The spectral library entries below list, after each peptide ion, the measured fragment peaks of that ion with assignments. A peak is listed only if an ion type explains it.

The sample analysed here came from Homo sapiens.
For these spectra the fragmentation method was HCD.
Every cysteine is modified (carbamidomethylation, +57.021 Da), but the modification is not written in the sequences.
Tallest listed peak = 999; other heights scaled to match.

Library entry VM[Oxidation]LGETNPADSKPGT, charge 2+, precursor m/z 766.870
155.081/132 "internal PG";183.112/52 "b2-CH4SO";216.134/47 "internal SK";233.131/55 "internal M[Oxidation]L-CO";247.110/999 "b2";256.128/215 "y3-H2O";261.126/143 "internal M[Oxidation]L";274.139/784 "y3";
360.194/241 "b3";371.155/95 "internal PADS";402.233/116 "y4";417.215/142 "b4";447.187/45 "internal M[Oxidation]LGE";489.265/376 "y5";499.250/517 "internal PADSK";546.257/104 "b5";
604.291/236 "y6";629.296/55 "b6-H2O";643.817/46 "y13++";644.315/51 "y13++ isotope";697.344/54 "b7-CH4SO";734.865/116 "prec-CH4SO++";743.334/52 "b7-H2O";744.321/56 "b7-NH3";
754.368/45 "y8-H2O";761.345/152 "b7";772.384/778 "y8";886.420/310 "y9";987.472/277 "y10";1116.507/94 "y11";1173.540/301 "y12";1286.618/388 "y13"
How sure: confident, 99%

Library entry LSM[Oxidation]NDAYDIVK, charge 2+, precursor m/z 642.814
129.103/489 "y1-H2O";130.087/163 "y1-NH3";147.114/377 "y1";173.129/178 "a2";201.125/171 "b2";235.076/142 "internal SM[Oxidation]";246.183/295 "y2";262.086/113 "internal M[Oxidation]N";
330.149/98 "b3-H2O";350.138/69 "internal DAY";359.268/170 "y3";377.114/34 "internal M[Oxidation]ND";464.149/73 "internal SM[Oxidation]ND";465.162/71 "internal DAYD";474.295/257 "y4";510.756/75 "y9-CH4SO++";
534.243/89 "y9-NH3++";542.755/235 "y9++";554.270/125 "y10-CH4SO++";560.207/36 "b5-NH3";577.760/82 "y10-NH3++";586.273/162 "y10++";610.814/72 "prec-CH4SO++";637.359/347 "y5";
708.396/421 "y6";823.427/351 "y7";920.443/120 "y8-NH3";926.364/42 "b8";937.469/999 "y8";1020.501/100 "y9-CH4SO";1021.509/106 "y9-CH4SO isotope";1084.503/190 "y9";
1107.545/149 "y10-CH4SO";1171.536/181 "y10"
How sure: confident, 99%

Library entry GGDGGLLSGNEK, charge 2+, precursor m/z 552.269
115.050/216 "b2";129.102/90 "y1-H2O";130.087/39 "y1-NH3";147.113/93 "y1";172.072/40 "internal GN";173.055/67 "internal GD";212.066/23 "b3-H2O";228.134/127 "internal GGL";
230.077/318 "b3";258.144/58 "y2-H2O";269.087/46 "b4-H2O";276.154/83 "y2";287.097/80 "b4";315.166/65 "y6-H2O++";326.110/108 "b5-H2O";341.218/20 "internal GGLL";
343.161/92 "internal DGGL";344.120/74 "b5";372.188/24 "y3-H2O";373.172/20 "y3-NH3";388.145/50 "internal SGNE";390.196/38 "y3";429.208/159 "y4-H2O";439.192/198 "b6-H2O";
447.219/267 "y4";457.202/115 "b6";516.239/49 "y5-H2O";517.229/49 "y5-NH3";534.251/961 "y5";543.268/21 "prec-H2O++";629.328/67 "y6-H2O";639.310/21 "b8-H2O";
647.335/999 "y6";760.417/206 "y7";817.439/191 "y8";874.461/210 "y9"
How sure: confident, 99%

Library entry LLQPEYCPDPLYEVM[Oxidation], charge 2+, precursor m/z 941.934
101.071/234 "imm(Q)";102.055/29 "imm(E)";136.076/326 "imm(Y)";166.053/999 "y1";183.148/54 "internal PL-CO";199.180/134 "a2";201.123/91 "y2-CH4SO";211.143/55 "internal PL";
213.086/18 "internal PD";227.102/68 "internal PE";227.175/123 "b2";242.149/42 "internal LQ";247.109/18 "y2-H2O";265.121/703 "y2";293.112/200 "internal EY";355.161/17 "internal QPE";
355.233/186 "b3";373.118/39 "internal CPD";374.207/44 "internal PLY";376.153/240 "y3-H2O";390.164/117 "internal PEY";392.180/48 "internal YEV";394.163/46 "y3";423.222/42 "internal PDPL";
503.250/144 "internal PLYE";550.195/60 "internal PEYC";557.224/94 "y4";586.288/55 "internal PDPLY";602.315/41 "internal PLYEV";715.326/70 "internal PDPLYE";744.390/123 "b6";762.276/109 "internal PEYCPD";
767.359/99 "y6";904.424/73 "b7";979.441/58 "y8";1116.492/50 "b9";1139.472/44 "y9";1326.644/56 "b11";1618.725/28 "b13"
How sure: confident, 99%

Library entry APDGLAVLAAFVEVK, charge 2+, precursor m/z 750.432
120.082/600 "imm(F)";129.103/205 "y1-H2O";130.087/192 "y1-NH3";141.103/403 "a2";143.119/56 "internal GL-CO";147.114/323 "y1";169.097/156 "b2";171.113/66 "internal GL";
185.093/70 "internal PD-CO";213.088/304 "internal PD";229.120/72 "internal VE";242.150/102 "internal GLA";246.182/246 "y2";270.109/272 "internal PDG";284.125/233 "b3";313.153/67 "a4";
341.147/325 "b4";355.237/104 "internal AVLA";357.179/69 "internal DGLA";375.226/211 "y3";383.193/351 "internal PDGL";426.238/837 "a5";436.220/70 "b5-H2O";454.231/650 "b5";
474.295/115 "y4";497.274/299 "a6";525.269/482 "b6";553.301/200 "internal PDGLAV";596.340/80 "a7";621.364/101 "y5";624.338/193 "b7";666.386/55 "y13++";
692.401/370 "y6";714.913/189 "y14++";737.424/86 "b8";763.439/631 "y7";808.462/104 "b9";876.524/908 "y8";975.594/772 "y9";1026.568/101 "b11";
1046.633/999 "y10";1125.637/56 "b12";1159.718/77 "y11";1331.766/371 "y13"
How sure: confident, 99%

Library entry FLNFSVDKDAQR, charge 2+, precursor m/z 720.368
120.081/647 "imm(F)";175.119/160 "y1";217.098/30 "internal FS-H2O";228.135/90 "internal LN";233.165/772 "a2";234.124/226 "internal NF-CO";235.108/24 "internal FS";261.160/396 "b2";
262.119/119 "internal NF";303.177/33 "y2";331.140/82 "internal NFS-H2O";349.151/41 "internal NFS";357.190/26 "b3-H2O";374.215/556 "y3";375.204/536 "b3";416.221/25 "y7++";
459.738/140 "y8++";471.236/22 "y4-H2O";489.241/217 "y4";494.276/106 "a4";522.271/35 "b4";533.270/193 "y9++";581.781/188 "y10-NH3++";590.293/717 "y10++";
617.338/532 "y5";646.838/296 "y11++";690.363/35 "b6-H2O";711.369/37 "prec-H2O++";711.858/148 "prec-NH3++";732.363/524 "y6";806.369/35 "b7-NH3";823.403/23 "b7";
831.433/447 "y7";900.462/74 "y8-H2O";901.437/32 "y8-NH3";918.465/999 "y8";1065.538/539 "y9";1066.520/246 "b9";1162.549/196 "y10-NH3";1179.577/549 "y10"
How sure: confident, 99%